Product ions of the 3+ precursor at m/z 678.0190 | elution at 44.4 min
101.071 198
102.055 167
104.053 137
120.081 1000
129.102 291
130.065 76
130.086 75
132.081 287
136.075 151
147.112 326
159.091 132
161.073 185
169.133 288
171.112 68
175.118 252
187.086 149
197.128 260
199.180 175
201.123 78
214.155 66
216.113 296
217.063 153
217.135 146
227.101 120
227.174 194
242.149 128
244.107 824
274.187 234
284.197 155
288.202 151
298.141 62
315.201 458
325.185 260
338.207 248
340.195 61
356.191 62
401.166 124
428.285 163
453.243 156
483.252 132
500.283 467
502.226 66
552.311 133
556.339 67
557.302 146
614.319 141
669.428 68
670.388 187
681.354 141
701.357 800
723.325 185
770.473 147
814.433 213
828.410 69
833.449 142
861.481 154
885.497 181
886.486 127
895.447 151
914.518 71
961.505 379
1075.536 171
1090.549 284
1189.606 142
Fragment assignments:
  175.118 y1
  274.187 y2
  500.283 y4
  614.319 y5
  701.357 y6
  814.433 y7
  961.505 y8
  1090.549 y9
  1189.606 y10
  244.107 b2
  483.252 y4-NH3
  216.113 a2
  169.133 PV-CO internal
  197.128 PV internal
  201.123 IS internal
  227.101 PE internal
  325.185 PVQ internal
  356.191 VQQ internal
  453.243 PVQQ internal
  552.311 PVQQV internal
  681.354 PVQQVE internal
  101.071 imm(Q)
  102.055 imm(E)
  120.081 imm(F)
  159.091 imm(W)
Proposed sequence: GWFPVQQVEFISNPEVR
Confidence: 0.90
Modified residues: none; Elemental formula: C95H138N24O26; Theoretical neutral mass: 2031.0214 Da; Protein: Rho guanine nucleotide exchange factor 5 (ARHGEF5, Q12774); Location: 1559-1575

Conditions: Source organism: Homo sapiens. Experimental condition: run type: fraction series; strain: HCCLM3; material: cells; health: hepatocellular carcinoma; method: Q Exactive, data-dependent LC-MS/MS. The fragmentation method was HCD.